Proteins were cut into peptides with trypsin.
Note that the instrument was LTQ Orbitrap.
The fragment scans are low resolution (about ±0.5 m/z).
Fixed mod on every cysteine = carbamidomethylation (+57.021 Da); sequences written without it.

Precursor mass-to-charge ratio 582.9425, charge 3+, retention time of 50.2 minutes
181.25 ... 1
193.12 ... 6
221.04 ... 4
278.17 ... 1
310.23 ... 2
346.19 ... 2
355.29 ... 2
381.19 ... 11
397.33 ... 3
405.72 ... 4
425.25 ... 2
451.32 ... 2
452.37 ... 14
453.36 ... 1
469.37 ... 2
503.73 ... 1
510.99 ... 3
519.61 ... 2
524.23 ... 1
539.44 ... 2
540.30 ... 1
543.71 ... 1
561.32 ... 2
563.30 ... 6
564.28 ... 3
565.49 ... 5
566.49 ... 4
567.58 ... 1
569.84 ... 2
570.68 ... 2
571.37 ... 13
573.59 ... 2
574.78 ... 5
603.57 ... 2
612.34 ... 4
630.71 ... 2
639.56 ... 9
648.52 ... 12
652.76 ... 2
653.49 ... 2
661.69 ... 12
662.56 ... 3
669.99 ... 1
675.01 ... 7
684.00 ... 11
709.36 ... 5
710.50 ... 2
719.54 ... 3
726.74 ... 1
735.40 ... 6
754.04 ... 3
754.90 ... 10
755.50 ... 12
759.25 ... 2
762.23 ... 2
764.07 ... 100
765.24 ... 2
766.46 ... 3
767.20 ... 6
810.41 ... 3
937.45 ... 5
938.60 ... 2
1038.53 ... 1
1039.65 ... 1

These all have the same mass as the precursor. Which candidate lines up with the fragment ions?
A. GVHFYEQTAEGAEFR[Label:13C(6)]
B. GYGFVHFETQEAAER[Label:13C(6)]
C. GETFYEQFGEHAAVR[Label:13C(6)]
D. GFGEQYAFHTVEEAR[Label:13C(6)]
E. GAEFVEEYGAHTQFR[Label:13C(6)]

It is B, GYGFVHFETQEAAER[Label:13C(6)]. Matching b and y ions: 4 for A, 24 for B, 2 for C, 7 for D and 4 for E.

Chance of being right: 99%
Ion assignments: [(310.23, "y2"), (381.19, "y3"), (452.37, "y4"), (709.36, "y6"), (810.41, "y7"), (405.72, "y7^2"), (612.34, "y10^2"), (661.69, "y11^2"), (735.40, "y12^2"), (764.07, "y13^2"), (221.04, "b2"), (937.45, "b8"), (648.52, "b11^2"), (684.00, "b12^2"), (719.54, "b13^2"), (563.30, "y5-H2O"), (754.90, "y13-H2O^2"), (639.56, "b11-H2O^2"), (193.12, "a2"), (453.36, "y4 isotope"), (710.50, "y6 isotope"), (938.60, "b8 isotope")]